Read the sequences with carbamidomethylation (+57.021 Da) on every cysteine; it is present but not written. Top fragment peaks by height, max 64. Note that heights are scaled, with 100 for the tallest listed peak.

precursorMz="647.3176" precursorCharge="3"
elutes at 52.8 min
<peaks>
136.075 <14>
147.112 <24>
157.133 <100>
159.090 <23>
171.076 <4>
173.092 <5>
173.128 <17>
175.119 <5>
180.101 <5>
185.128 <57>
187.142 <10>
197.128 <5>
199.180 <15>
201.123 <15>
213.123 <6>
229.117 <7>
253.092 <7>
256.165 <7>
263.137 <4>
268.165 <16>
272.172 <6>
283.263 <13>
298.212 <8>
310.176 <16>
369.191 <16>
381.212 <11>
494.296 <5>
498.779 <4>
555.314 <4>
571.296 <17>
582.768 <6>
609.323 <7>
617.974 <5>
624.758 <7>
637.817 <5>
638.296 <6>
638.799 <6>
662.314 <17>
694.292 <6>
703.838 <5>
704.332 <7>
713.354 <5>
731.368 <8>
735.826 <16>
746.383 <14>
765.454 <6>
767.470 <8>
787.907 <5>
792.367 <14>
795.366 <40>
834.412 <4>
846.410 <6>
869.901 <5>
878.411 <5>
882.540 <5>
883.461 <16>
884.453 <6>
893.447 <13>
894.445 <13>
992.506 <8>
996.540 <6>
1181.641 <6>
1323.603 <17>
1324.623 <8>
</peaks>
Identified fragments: 157.133: a2 | 185.128: b2 | 147.112: y1 | 1323.603: y11 | 662.314: y11++ | 310.176: y2 | 735.826: y12++ | 201.123: int. EV-CO | 746.383: y6 | 136.075: imm. Y | 792.367: y13++ | 894.445: y7 iso1 | 893.447: y7 | 381.212: y3 | 992.506: y8 | 229.117: int. EV | 253.092: int. HD | 609.323: y5 | 256.165: b3 | 846.410: y15-CH4SO++ | 878.411: y15++ | 494.296: y4 | 869.901: y15-NH3++ | 173.092: int. AT
Call: AIATLM(ox)SDEVFHDIAYK - very strong, 99%
Precursor mass error: -4.5 ppm; Explained intensity: 53%; Cleavages seen: 13 of 16; From protein: Electrogenic sodium bicarbonate cotransporter 1 (Slc4a4, O88343); Observed mass: 1938.931 Da; Order not fixed by the main ion series: A1-I2, S7-E9

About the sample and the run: The sample originates from Mus musculus. Sample details: medium: heavy lysine (13C6-lysine) diet. Digestion: trypsin. MS/MS on Q Exactive, fragmentation by HCD.